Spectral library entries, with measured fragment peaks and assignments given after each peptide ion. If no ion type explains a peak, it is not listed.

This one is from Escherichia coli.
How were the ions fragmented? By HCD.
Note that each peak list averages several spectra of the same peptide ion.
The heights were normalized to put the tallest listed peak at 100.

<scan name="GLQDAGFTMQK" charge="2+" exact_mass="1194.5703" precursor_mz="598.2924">
<data>
  <Peak Mz="84.0449" rel_int="41.6" ion="Imm-Q-17"/>
  <Peak Mz="84.0813" rel_int="16.9" ion="Imm-K-17"/>
  <Peak Mz="86.0969" rel_int="75.9" ion="Imm-L/I"/>
  <Peak Mz="101.0713" rel_int="63.6" ion="Imm-Q"/>
  <Peak Mz="104.0532" rel_int="7.7" ion="Imm-M"/>
  <Peak Mz="120.0809" rel_int="40.2" ion="Imm-F"/>
  <Peak Mz="129.1023" rel_int="20.2" ion="y1-18"/>
  <Peak Mz="130.0863" rel_int="12.4" ion="y1-17"/>
  <Peak Mz="143.1178" rel_int="100.0" ion="a2"/>
  <Peak Mz="147.1127" rel_int="21.2" ion="y1"/>
  <Peak Mz="159.0763" rel_int="11.5" ion="int. DA-28"/>
  <Peak Mz="171.1126" rel_int="31.5" ion="b2"/>
  <Peak Mz="187.0712" rel_int="15.3" ion="int. DA"/>
  <Peak Mz="257.1606" rel_int="11.4" ion="y2-18"/>
  <Peak Mz="258.1446" rel_int="18.8" ion="y2-17"/>
  <Peak Mz="260.1061" rel_int="6.8" ion="int. MQ"/>
  <Peak Mz="275.1710" rel_int="16.5" ion="y2"/>
  <Peak Mz="299.1712" rel_int="6.3" ion="b3"/>
  <Peak Mz="306.1443" rel_int="6.1" ion="int. GFT"/>
  <Peak Mz="406.2113" rel_int="16.4" ion="y3"/>
  <Peak Mz="504.2338" rel_int="6.4" ion="y9-18^2"/>
  <Peak Mz="507.2591" rel_int="23.9" ion="y4"/>
  <Peak Mz="654.3264" rel_int="7.6" ion="y5"/>
  <Peak Mz="711.3491" rel_int="25.8" ion="y6"/>
  <Peak Mz="782.3855" rel_int="17.7" ion="y7"/>
  <Peak Mz="897.4122" rel_int="25.3" ion="y8"/>
  <Peak Mz="1008.4456" rel_int="8.8" ion="y9-17"/>
</data>
</scan>
Estimated probability: 0.99

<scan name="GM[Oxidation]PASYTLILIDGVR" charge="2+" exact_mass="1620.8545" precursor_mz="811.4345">
<data>
  <Peak Mz="136.0757" rel_int="23.2" ion="Imm-Y"/>
  <Peak Mz="141.1023" rel_int="36.2" ion="int. PA-28"/>
  <Peak Mz="169.0973" rel_int="49.3" ion="int. PA"/>
  <Peak Mz="175.1192" rel_int="21.5" ion="y1"/>
  <Peak Mz="205.0643" rel_int="71.7" ion="b2"/>
  <Peak Mz="256.1294" rel_int="44.8" ion="int. PAS"/>
  <Peak Mz="331.2089" rel_int="80.9" ion="y3"/>
  <Peak Mz="373.1528" rel_int="24.9" ion="b4"/>
  <Peak Mz="446.2357" rel_int="39.4" ion="y4"/>
  <Peak Mz="559.3220" rel_int="41.0" ion="y5"/>
  <Peak Mz="633.3228" rel_int="20.4" ion="int. PASYTL"/>
  <Peak Mz="672.4038" rel_int="76.9" ion="y6"/>
  <Peak Mz="700.4008" rel_int="38.0" ion="y13-18^2"/>
  <Peak Mz="709.4047" rel_int="72.5" ion="y13^2"/>
  <Peak Mz="779.4351" rel_int="19.5" ion="prec-64^2"/>
  <Peak Mz="785.4879" rel_int="75.1" ion="y7"/>
  <Peak Mz="898.5710" rel_int="52.8" ion="y8"/>
  <Peak Mz="999.6198" rel_int="85.2" ion="y9"/>
  <Peak Mz="1162.6799" rel_int="56.8" ion="y10"/>
  <Peak Mz="1249.7145" rel_int="100.0" ion="y11"/>
  <Peak Mz="1320.7489" rel_int="23.2" ion="y12"/>
  <Peak Mz="1417.8029" rel_int="83.7" ion="y13"/>
</data>
</scan>
Estimated probability: 0.99